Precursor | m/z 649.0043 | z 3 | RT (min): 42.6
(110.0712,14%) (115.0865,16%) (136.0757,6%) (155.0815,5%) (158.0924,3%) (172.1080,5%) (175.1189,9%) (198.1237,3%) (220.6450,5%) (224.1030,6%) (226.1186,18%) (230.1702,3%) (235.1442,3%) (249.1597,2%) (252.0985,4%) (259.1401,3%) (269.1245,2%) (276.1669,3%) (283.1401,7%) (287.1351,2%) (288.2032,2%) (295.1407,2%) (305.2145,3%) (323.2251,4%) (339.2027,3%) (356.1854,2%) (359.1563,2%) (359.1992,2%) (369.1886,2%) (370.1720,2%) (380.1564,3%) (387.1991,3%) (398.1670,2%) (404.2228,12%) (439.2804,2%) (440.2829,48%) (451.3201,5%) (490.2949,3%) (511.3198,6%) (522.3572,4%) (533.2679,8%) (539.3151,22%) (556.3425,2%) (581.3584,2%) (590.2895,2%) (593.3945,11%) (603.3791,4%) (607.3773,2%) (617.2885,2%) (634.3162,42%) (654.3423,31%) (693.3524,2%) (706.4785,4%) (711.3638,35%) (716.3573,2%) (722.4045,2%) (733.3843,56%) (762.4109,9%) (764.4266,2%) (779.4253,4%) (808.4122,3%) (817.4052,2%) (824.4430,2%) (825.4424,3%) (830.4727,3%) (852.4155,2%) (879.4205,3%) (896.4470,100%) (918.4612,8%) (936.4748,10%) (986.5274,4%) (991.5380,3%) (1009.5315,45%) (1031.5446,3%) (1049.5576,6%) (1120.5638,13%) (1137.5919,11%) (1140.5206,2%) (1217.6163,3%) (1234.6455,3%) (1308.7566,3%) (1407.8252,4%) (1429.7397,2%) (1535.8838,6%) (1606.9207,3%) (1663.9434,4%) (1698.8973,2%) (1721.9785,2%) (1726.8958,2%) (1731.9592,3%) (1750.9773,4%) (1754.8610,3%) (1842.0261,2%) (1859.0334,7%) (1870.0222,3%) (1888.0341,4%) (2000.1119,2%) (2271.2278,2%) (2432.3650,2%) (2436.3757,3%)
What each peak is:
ion	m/z
y1+	175.1189
y2+	276.1669
y3+	404.2228
y4+	533.2679
y5+	634.3162
y6+	733.3843
y7+	896.4470
y8+	1009.5315
y9+	1137.5919
y10+	1234.6455
b2+	539.3151
b3+	654.3423
b4+	711.3638
b5+	808.4122
b6+	936.4748
b7+	1049.5576
y1-NH3+	158.0924
y2-NH3+	259.1401
y3-NH3+	387.1991
y5-NH3+	617.2885
y6-NH3+	716.3573
y7-NH3+	879.4205
y9-NH3+	1120.5638
y10-NH3+	1217.6163
b4-H2O+	693.3524
b6-H2O+	918.4612
b7-H2O+	1031.5446
a1+	440.2829
a2+	511.3198
int GP	155.0815
int PQ-CO	198.1237
int PQ	226.1186
int GPQ	283.1401
int PQL	339.2027
int TEQ	359.1563
int DGPQ	398.1670
imm Y	136.0757
whole tag	305.2145
Rank 1: (+304.21)-YADGPQLYVTEQTR 99%
PTMs: a TMTpro tag on the N-terminus
Elemental formula: C80[13C]7H134N20[15N]2O28
Calculated monoisotopic mass: 1943.9913 Da
Bond coverage: 12 of 13
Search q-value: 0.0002
Taxon: Rattus norvegicus
Precursor neutral mass: 1943.991 Da
Stretches of unproven order: Y1-A2

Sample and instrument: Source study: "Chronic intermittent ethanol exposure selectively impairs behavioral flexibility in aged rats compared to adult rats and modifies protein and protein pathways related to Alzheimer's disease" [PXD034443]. Derived from Rattus norvegicus. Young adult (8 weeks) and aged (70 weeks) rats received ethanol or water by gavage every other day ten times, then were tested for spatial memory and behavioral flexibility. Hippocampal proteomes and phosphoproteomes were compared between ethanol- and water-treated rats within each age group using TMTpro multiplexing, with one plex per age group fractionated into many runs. Experimental condition: material: hippocampus; time: young adult (8 weeks old at start); tmt mix: ethanol gavage and water gavage rats; fraction: 22. The proteins had been digested by trypsin. The peptides were measured on Q Exactive HF.